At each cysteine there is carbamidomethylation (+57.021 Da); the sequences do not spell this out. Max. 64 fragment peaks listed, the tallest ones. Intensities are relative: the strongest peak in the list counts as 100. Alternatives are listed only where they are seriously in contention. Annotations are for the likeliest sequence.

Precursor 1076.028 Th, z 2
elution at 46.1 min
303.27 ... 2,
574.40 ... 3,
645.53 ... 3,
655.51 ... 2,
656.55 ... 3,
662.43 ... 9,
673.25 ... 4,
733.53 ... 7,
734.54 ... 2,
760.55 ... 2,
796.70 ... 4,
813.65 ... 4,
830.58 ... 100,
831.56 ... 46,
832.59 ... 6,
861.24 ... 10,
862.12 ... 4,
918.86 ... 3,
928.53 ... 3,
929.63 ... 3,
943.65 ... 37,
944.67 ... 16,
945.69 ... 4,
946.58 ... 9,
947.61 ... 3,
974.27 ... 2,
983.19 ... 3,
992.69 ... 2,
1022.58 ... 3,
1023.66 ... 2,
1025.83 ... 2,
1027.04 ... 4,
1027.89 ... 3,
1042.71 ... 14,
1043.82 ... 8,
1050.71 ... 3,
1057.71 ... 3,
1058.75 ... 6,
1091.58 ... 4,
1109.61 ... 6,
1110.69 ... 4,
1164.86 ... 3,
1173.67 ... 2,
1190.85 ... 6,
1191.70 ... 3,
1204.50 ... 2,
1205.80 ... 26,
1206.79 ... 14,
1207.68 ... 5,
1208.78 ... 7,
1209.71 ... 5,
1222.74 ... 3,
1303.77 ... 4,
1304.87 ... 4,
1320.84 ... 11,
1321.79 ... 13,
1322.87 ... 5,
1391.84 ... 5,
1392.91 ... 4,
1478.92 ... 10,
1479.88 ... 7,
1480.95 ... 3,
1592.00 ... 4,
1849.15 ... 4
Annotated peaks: 303.27 is y2 +KR, 662.43 is y5 +PFD, 733.53 is y6 +A, 830.58 is y7 +P, 943.65 is y8 +I, 1042.71 is y9 +V, 1205.80 is y10 +Y, 1320.84 is y11 +D, 1391.84 is y12 +A, 1478.92 is y13 +S, 1592.00 is y14 +L, 796.70 is y14^2, 861.24 is y15^2 +E, 983.19 is y17^2 +ED, 760.55 is b7, 946.58 is b9 +AD, 1109.61 is b10 +Y, 1208.78 is b11 +V, 1321.79 is b12 +I, 655.51 is b6-18, 928.53 is b9-18, 1091.58 is b10-18, 734.54 is y6 M+1, 944.67 is y8 M+1, 947.61 is b9 M+1, 1043.82 is y9 M+1, 1110.69 is b10 M+1, 1206.79 is y10 M+1, 1209.71 is b11 M+1, 1322.87 is b12 M+1, 1392.91 is y12 M+1, 1479.88 is y13 M+1
Putative peptide: VSEDELSADYVIPAPFDKR, firm
Molecular formula: C96H147N23O33 | Calculated monoisotopic mass: 2150.0532 Da | Explained intensity: 70% | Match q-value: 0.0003 | From protein: Bifunctional malic/malolactic enzyme (ytsJ, O34962) | Species: Bacillus subtilis | Precursor neutral mass: 2150.041 Da | Specificity: one end was not made by the enzyme

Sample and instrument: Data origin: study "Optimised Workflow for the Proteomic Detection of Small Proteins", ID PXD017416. The biological source of the sample is Bacillus subtilis subsp. subtilis str. 168. Sample conditions: strain: 168 trp+; material: cells (intracellular proteins); extract: Arg-C digest; method: LTQ Orbitrap Elite, CID. Tandem mass spectra were obtained by CID. Low-resolution MS/MS; allow 0.5 m/z on fragment masses.